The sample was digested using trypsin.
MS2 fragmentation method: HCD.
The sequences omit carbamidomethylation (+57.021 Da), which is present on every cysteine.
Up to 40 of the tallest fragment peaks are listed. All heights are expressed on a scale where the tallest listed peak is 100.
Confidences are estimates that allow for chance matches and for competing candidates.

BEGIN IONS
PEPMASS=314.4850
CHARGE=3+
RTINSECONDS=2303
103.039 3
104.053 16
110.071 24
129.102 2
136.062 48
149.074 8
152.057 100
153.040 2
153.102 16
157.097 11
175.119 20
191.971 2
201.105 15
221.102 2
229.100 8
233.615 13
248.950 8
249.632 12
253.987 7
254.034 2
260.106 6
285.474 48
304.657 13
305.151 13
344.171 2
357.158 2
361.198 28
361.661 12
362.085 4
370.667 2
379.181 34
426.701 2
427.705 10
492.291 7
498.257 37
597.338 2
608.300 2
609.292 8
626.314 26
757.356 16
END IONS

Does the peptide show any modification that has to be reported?
Negative.

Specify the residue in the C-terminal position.
Arginine, symbol R.

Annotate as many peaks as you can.
285.474: y6+++, 498.257: y3, 379.181: y5++, 361.198: y2, 626.314: y4, 110.071: imm. H, 175.119: y1, 104.053: imm. M, 757.356: y5, 201.105: int PM-CO, 305.151: y4-NH3++, 249.632: y3++, 157.097: a2, 427.705: y6++, 609.292: y4-NH3, 229.100: int PM, 260.106: int MQ, 608.300: y4-H2O, 344.171: y2-NH3, 357.158: int PMQ, 370.667: y5-NH3++

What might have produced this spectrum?
SPMQHWR
Certainty: almost certain